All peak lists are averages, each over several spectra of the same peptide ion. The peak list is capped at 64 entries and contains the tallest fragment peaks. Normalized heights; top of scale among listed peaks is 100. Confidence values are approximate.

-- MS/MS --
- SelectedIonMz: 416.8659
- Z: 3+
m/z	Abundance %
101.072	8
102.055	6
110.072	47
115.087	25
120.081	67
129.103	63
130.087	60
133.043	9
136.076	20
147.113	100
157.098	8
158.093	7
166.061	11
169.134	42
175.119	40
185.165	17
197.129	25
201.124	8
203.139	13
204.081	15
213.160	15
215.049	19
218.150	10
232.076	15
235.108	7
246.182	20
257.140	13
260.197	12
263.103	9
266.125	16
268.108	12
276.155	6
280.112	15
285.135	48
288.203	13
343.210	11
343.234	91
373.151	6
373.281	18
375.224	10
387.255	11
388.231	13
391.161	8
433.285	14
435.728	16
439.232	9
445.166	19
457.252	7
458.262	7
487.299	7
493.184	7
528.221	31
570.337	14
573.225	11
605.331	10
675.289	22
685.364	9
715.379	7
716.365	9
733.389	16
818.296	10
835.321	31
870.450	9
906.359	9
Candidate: AC[+57.0215]FHQFDPVK (firm, 99%)
Molecular formula: C57H81N15O15S; Backbone bonds with an ion: 8 of 9; Protein's organism: Escherichia coli
Labelled peaks:
- 101.07: Q immonium
- 110.07: H immonium
- 120.08: F immonium
- 129.10: y1-H2O
- 130.09: y1-NH3
- 133.04: C(cam) immonium
- 147.11: y1
- 169.13: internal PV-CO
- 197.13: internal PV
- 204.08: a2
- 232.08: b2
- 235.11: internal FD-CO
- 246.18: y2
- 257.14: internal FH-CO
- 263.10: internal FD
- 266.13: internal HQ
- 285.14: internal FH
- 343.23: y3
- 391.16: internal QFD
- 435.73: y7 2+
- 445.17: b7-NH3 2+
- 458.26: y4
- 528.22: internal HQFD
- 573.23: internal C[+57.0215]FHQ
- 605.33: y5
- 715.38: y6-H2O
- 716.37: y6-NH3
- 733.39: y6
- 870.45: y7
- 906.36: b7

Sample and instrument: Organism(s): Escherichia coli. Fragmentation = HCD.